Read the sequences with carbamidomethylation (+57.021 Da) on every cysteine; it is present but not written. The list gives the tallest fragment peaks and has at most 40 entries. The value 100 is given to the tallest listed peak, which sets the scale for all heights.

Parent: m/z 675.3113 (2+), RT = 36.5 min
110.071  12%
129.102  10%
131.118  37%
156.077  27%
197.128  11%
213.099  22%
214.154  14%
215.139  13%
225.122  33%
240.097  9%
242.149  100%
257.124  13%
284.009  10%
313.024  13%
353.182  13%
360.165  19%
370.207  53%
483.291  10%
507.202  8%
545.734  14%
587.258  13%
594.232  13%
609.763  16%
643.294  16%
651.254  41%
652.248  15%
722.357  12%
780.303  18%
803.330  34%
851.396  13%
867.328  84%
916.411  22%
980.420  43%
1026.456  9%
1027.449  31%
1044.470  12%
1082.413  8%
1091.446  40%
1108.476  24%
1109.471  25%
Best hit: IQQLSEGSM(+15.99)FGH
Est. probability: 0.99
Other candidates: none in contention
Modifications: oxidation on M9 | Molecular formula: C57H88N16O20S | Monoisotopic mass: 1348.6082 Da | Intensity explained: 78% | Backbone bonds with an ion: 10 of 11 | Protein: Transmembrane and coiled-coil domains protein 2 (TMCC2, O75069) | Protein's organism: Homo sapiens | Order not shown by the fragments: I1-Q2
Fragment matches: 110.07 = Imm-H, 156.08 = y1, 213.10 = y2, 214.15 = a2, 225.12 = b2-17, 242.15 = b2, 257.12 = int(QQ), 353.18 = b3-17, 360.17 = y3, 370.21 = b3, 483.29 = b4, 507.20 = y4, 545.73 = y10-18(2+), 587.26 = y6-64, 594.23 = y5, 609.76 = y11-18(2+), 651.25 = y6, 780.30 = y7, 803.33 = y8-64, 867.33 = y8, 916.41 = y9-64, 980.42 = y9, 1044.47 = y10-64, 1091.45 = y10-17, 1108.48 = y10, 1109.47 = y10 M+1

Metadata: Taxonomy: Homo sapiens. These are HCD spectra.